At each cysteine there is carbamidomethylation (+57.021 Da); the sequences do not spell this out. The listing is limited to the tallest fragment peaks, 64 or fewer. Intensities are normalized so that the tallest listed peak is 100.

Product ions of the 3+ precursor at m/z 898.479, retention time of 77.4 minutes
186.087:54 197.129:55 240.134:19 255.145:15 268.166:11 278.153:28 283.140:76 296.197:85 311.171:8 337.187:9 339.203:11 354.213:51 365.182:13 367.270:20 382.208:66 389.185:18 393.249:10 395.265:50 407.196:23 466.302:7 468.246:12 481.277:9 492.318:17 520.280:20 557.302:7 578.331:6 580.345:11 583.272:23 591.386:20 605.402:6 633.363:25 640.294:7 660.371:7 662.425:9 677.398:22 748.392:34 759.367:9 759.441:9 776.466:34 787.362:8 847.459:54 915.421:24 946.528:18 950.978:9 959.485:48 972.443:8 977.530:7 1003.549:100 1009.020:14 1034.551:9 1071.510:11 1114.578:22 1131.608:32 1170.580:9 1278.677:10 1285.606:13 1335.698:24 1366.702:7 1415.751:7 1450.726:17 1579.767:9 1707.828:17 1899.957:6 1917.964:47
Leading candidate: ANPVPVVVPIGAEDGFQGVVDLLEMK
Conf.: very strong
Alternative assignments: n/a
Modified residues: none | Explained intensity: 87% | Backbone bonds with an ion: 20 of 25 | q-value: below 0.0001 | Protein: Elongation factor G (fusA, Q0K611) | Organism: Cupriavidus necator | Order not shown by the fragments: A1-N2, P5-V6, P9-I10, G11-A12, M25-K26
Marked peaks: y2 +MK 278.153 | y3 +E 407.196 | y4 +L 520.280 | y5 +L 633.363 | y6 +D 748.392 | y7 +V 847.459 | y8 +V 946.528 | y9 +G 1003.549 | y10 +Q 1131.608 | y11 +F 1278.677 | y12 +G 1335.698 | y13 +D 1450.726 | y14 +E 1579.767 | y16 +GA 1707.828 | y18 +PI 1917.964 | y18^2 959.485 | y19^2 +V 1009.020 | b2 +AN 186.087 | b3 +P 283.140 | b4 +V 382.208 | b6 +PV 578.331 | b7 +V 677.398 | b8 +V 776.466 | b15 1415.751 | y3-18 389.185 | y10-17 1114.578 | y10-18^2 557.302 | y18-18 1899.957 | y18-17^2 950.978 | b4-17 365.182 | b7-17 660.371 | b8-17 759.441 | a3 255.145 | a4 354.213 | int(PV) 197.129 | int(PIG) 268.166 | int(VPV) 296.197 | int(NPV) 311.171 | int(PIGA) 339.203 | int(PVPV) 393.249 | int(VPVV) 395.265 | int(PIGAE) 468.246 | int(PVPVV) 492.318 | int(PIGAED) 583.272 | int(PVPVVV) 591.386 | int(PVVVPI) 605.402

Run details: Organism(s): Cupriavidus necator H16. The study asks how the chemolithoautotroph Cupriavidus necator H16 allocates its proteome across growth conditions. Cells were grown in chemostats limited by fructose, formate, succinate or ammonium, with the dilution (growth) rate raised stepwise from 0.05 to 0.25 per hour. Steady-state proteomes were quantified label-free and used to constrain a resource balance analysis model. Recorded for this sample: strain: H16 (DSM 428); genome: GCA_000009285.2; material: whole cells; setting: chemostat steady state; medium: minimal medium, ammonium limitation (fructose carbon source); dilution rate: 0.25 per hour. The digesting enzyme was trypsin. Precursors were fragmented using HCD; instrument: Q Exactive HF.